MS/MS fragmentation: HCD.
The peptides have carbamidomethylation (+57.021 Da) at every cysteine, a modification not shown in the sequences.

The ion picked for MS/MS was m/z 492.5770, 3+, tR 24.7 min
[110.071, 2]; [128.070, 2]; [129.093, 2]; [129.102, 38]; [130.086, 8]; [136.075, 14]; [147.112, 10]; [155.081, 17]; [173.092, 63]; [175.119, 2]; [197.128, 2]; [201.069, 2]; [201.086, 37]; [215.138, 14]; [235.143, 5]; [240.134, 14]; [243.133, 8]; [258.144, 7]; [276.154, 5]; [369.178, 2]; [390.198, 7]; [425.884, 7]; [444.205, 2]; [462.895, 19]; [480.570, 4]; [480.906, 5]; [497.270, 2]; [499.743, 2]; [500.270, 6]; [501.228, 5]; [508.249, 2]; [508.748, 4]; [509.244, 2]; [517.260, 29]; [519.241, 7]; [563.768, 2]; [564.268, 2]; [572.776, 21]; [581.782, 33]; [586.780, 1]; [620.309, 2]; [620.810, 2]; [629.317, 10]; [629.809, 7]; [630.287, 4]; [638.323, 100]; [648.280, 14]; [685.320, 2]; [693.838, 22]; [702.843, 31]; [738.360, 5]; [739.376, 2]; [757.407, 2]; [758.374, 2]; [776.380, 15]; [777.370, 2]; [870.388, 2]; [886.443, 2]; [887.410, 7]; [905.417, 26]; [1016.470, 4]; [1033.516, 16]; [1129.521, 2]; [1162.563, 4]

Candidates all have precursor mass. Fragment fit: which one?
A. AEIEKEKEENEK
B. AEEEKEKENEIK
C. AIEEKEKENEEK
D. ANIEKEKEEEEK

A

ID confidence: 0.99
Peak annotations: 129.102 [y1-H2O]; 130.086 [y1-NH3]; 147.112 [y1]; 173.092 [a2]; 201.086 [b2]; 215.138 [internal EI-CO]; 243.133 [internal EI]; 258.144 [y2-H2O]; 276.154 [y2]; 390.198 [y3]; 425.884 [y10 3+]; 444.205 [y7-H2O 2+]; 500.270 [internal EIEK]; 501.228 [y4-H2O]; 508.249 [y8-H2O 2+]; 508.748 [y8-NH3 2+]; 517.260 [y8 2+]; 519.241 [y4]; 572.776 [y9-H2O 2+]; 581.782 [y9 2+]; 629.317 [y10-H2O 2+]; 629.809 [y10-NH3 2+]; 638.323 [y10 2+]; 648.280 [y5]; 693.838 [y11-H2O 2+]; 702.843 [y11 2+]; 738.360 [parent 2+]; 758.374 [y6-H2O]; 776.380 [y6]; 887.410 [y7-H2O]; 905.417 [y7]; 1033.516 [y8]; 1162.563 [y9]